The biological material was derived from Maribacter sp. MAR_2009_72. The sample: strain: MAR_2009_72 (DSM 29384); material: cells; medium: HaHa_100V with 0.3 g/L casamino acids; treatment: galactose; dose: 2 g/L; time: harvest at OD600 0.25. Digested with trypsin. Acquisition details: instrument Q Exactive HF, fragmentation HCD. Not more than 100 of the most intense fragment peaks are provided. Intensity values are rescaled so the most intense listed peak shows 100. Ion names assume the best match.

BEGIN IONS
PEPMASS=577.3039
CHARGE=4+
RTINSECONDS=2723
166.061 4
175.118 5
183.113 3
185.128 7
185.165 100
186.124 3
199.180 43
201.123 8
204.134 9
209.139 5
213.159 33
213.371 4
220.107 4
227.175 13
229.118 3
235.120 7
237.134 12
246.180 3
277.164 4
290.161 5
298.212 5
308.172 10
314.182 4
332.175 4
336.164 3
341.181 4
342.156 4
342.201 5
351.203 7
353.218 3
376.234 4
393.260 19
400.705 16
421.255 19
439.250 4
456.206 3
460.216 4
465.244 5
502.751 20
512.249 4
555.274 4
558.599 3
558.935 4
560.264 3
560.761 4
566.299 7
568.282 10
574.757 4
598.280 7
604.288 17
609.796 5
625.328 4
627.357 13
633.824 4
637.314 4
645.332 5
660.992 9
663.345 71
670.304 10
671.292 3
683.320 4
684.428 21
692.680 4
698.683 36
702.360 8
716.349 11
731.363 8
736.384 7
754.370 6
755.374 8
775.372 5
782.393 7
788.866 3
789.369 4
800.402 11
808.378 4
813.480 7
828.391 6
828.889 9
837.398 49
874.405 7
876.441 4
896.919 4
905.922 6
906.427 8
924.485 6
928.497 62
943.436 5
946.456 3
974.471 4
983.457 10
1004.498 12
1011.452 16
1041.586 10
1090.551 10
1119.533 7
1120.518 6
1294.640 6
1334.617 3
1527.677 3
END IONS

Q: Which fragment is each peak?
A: y2 (204.134), y3 (351.203), y4 (465.244), y5 (566.299), y6 (663.345), y6^2 (332.175), y7 (800.402), y7^2 (400.705), y9 (1004.498), y9^2 (502.751), y10 (1119.533), y10^2 (560.264), y11^2 (609.796), y13^2 (731.363), y14^2 (788.866), y15^2 (837.398), y15^3 (558.599), y16^2 (905.922), y16^3 (604.288), y17^3 (637.314), y18^3 (660.992), y19^3 (698.683), y20^3 (736.384), b2 (213.159), y2-18 (186.124), y6-18 (645.332), y7-18 (782.393), y15-18^2 (828.391), y15-17^2 (828.889), y16-18^2 (896.919), y17-18^2 (946.456), a2 (185.165), LA internal (185.128), IL-28 internal (199.180), VH-28 internal (209.139), IL internal (227.175), HP internal (235.120), VH internal (237.134), ILA internal (298.212), AVH internal (308.172), HPT internal (336.164), PDK internal (341.181), GFH internal (342.156), LAVH internal (421.255), PDKD internal (456.206), PTNF internal (460.216), PDKDV internal (555.274), PDKDVD internal (670.304), y15^3 M+1 (558.935), y10^2 M+1 (560.761), y14^2 M+1 (789.369), y16^2 M+1 (906.427)

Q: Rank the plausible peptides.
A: VILAVHPDKDVDGFHPTNFGK, probability 99%

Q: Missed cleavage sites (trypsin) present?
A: 1; cleavage was missed after K9.

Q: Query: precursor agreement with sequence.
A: The deviation from the calculated m/z of 577.3037 is +0.4 ppm.

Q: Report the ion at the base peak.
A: m/z 185.165 is identified as a2, representing the first 2 residues (VI), charge 1+, minus CO.